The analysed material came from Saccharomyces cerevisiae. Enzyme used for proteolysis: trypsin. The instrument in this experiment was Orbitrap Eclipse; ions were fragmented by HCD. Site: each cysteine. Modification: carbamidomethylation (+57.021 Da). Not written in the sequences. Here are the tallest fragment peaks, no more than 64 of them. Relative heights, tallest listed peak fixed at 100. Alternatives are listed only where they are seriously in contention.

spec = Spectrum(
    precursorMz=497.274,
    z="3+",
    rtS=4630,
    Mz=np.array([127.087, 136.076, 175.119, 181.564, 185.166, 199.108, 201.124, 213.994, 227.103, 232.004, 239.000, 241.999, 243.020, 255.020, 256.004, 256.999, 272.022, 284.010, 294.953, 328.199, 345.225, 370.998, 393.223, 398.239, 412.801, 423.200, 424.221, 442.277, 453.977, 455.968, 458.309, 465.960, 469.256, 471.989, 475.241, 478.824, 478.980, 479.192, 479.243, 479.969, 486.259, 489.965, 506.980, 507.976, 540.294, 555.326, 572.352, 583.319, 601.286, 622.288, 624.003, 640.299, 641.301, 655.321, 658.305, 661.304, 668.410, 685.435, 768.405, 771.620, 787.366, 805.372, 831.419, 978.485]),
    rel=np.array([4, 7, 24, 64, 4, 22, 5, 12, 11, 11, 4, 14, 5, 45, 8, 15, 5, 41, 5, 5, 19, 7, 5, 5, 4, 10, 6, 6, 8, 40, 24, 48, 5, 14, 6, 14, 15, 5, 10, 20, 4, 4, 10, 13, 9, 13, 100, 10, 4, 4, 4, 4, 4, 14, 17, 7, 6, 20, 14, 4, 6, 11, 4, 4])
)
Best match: GPSSITDFLNLK[+42.0106]R 99%
Modifications: acetylation on K12
Theoretical neutral mass: 1488.7936 Da
Explained intensity: 31%
Cleavages seen: 6 of 12
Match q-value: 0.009
Protein match: Protein EAP1 (EAP1, P36041)
Protein's organism: Saccharomyces cerevisiae
Fragment ions: y1 175.119 | y2 345.225 | y3 458.309 | y4 572.352 | y5 685.435 | b7 658.305 | b8 805.372 | y2-NH3 328.199 | y4-NH3 555.326 | y5-NH3 668.410 | b5-H2O 424.221 | b7-H2O 640.299 | b8-H2O 787.366 | a2 127.087 | int NLK[+42.0106] 398.239 | int PSSIT 486.259 | int PSSITD 601.286